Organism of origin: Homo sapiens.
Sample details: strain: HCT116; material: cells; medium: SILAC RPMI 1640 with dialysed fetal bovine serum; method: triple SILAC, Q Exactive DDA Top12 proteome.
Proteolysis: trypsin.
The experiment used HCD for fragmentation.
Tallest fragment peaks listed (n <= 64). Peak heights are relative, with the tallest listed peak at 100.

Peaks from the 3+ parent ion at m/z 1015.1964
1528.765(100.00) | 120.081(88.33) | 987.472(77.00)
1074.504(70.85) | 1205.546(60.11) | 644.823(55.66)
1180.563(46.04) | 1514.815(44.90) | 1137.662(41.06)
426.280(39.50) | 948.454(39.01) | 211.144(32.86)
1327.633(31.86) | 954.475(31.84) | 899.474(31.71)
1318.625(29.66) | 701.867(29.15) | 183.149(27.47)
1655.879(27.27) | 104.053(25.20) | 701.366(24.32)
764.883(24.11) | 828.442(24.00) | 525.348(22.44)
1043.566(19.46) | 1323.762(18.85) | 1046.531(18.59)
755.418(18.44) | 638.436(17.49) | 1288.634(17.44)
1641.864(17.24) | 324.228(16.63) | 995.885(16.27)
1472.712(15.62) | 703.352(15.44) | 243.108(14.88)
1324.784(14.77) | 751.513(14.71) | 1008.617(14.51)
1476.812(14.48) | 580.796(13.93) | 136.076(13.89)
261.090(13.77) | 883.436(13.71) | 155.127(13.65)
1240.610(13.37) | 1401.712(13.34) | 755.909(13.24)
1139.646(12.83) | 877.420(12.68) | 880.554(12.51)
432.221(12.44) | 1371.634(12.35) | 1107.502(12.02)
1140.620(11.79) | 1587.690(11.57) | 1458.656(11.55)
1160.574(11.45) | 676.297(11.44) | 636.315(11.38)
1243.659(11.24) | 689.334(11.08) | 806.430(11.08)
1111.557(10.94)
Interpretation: AREFGAGPLFNQILPLLMSPTLEDQER picked at isotope +1
Match probability: 90%
PTMs: none
Molecular formula: C136H216N36O41S
Monoisotopic mass: 3041.5644 Da
Intensity explained: 57%
Bond coverage: 14 of 26
Measured neutral mass: 3042.567 Da (M+1 peak)
Assigned peaks:
- immonium M, 104.053
- immonium F, 120.081
- int. PL-CO, 183.149
- int. PL, 211.144
- int. NQ, 243.108
- int. ILP, 324.228
- y3, 432.221
- b11²⁺, 580.796
- b12-NH3²⁺, 636.315
- b12²⁺, 644.823
- y5, 676.297
- b7, 689.334
- b13²⁺, 701.366
- b13²⁺ M+1, 701.867
- y13²⁺, 764.883
- b15²⁺, 806.430
- b9, 899.474
- y8, 987.472
- b10, 1046.531
- y9, 1074.504
- b11, 1160.574
- y10, 1205.546
- b12, 1288.634
- y11, 1318.625
- b13, 1401.712
- b14, 1514.815
- y13, 1528.765
- y14, 1641.864